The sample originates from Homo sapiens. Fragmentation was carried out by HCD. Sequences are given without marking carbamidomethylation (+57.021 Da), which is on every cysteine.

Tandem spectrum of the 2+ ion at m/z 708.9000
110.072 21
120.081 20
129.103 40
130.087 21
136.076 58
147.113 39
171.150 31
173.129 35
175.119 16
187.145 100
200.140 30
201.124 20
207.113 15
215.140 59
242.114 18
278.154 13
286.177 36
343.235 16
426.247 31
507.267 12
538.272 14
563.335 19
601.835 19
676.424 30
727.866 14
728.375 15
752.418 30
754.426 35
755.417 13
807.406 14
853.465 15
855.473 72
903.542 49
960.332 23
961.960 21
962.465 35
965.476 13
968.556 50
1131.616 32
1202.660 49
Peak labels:
  187.145 a2+
  855.473 y8+
  215.140 b2+
  136.076 Imm-Y
  968.556 y9+
  1202.660 y11+
  129.103 y1-H2O+
  147.113 y1+
  286.177 b3+
  754.426 y7+
  1131.616 y10+
  426.247 y4+
  200.140 y2-H2O+
  130.087 y1-NH3+
  110.072 Imm-H
  201.124 y2-NH3+
  601.835 y11++
Peptide matches: {"TIAYLTSQLHAAK": "secure"}
PTMs: none
Chemical formula: C64H105N17O19
Theoretical neutral mass: 1415.7773 Da
Precursor error: +5.8 ppm
Explained intensity: 60%
Bond coverage: 7 of 12
Protein match: Coiled-coil domain-containing protein 92 (CCDC92, Q53HC0)
Organism: Homo sapiens
Order taken from the database: T1-I2, S7-L9, H10-A12